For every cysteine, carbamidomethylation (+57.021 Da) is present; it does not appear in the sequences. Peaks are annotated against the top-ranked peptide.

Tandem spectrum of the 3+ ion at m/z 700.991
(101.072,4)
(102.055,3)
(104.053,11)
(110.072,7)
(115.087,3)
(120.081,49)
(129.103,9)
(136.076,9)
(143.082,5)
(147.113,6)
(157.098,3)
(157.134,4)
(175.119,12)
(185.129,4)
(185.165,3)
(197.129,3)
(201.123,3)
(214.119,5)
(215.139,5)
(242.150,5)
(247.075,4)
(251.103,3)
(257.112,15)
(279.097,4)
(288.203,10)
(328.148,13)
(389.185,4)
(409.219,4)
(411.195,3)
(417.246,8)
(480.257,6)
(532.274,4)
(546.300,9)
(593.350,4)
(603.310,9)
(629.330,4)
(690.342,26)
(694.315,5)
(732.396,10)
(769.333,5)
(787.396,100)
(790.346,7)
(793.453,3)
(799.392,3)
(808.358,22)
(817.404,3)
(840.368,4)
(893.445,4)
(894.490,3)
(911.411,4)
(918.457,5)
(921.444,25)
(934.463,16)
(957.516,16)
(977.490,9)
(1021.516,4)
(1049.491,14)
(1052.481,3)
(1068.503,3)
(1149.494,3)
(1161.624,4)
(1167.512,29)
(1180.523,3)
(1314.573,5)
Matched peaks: 175.119 y_1 +R, 288.203 y_2 +I, 417.246 y_3 +E, 532.274 y_4 +D, 603.310 y_5 +A, 690.342 y_6 +S, 787.396 y_7 +P, 934.463 y_8 +F, 1049.491 y_9 +D, 1180.523 y_10 +M, 257.112 b_2 +[+27.9949]-EV, 328.148 b_3 +A, 694.315 b_7, 808.358 b_8 +N, 921.444 b_9 +I, 1052.481 b_10 +M, 1167.512 b_11 +D, 1314.573 b_12 +F, 790.346 b_8-H2O, 1149.494 b_11-H2O, 893.445 a_9, 115.087 int(AA-CO), 143.082 int(AA), 242.150 int(VAA), 247.075 int(MD), 102.055 E immonium, 104.053 M immonium, 110.072 H immonium, 120.081 F immonium
Sequence: [+27.9949]-EVAAGHTNIMDFPSADEIR (probable, 90%)
Theoretical neutral mass: 2099.9582 Da
Explained intensity: 71%
Bonds covered: 14 of 18
Protein: Kinesin-like protein (Tb10.61.1750, Q388B7)
Position in protein: 503-521
Observed mass: 2099.951 Da
Residues whose order the peaks leave open: E1-V2, A4-T7

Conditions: Sample species: Trypanosoma brucei. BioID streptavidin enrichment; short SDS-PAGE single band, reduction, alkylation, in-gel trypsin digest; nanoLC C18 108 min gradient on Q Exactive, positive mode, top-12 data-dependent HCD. Sample details: material: cells; time: bloodstream form. The peptides result from digestion with trypsin. Data acquired on Q Exactive. The software merged each recognised isotope cluster into one peak at charge 1.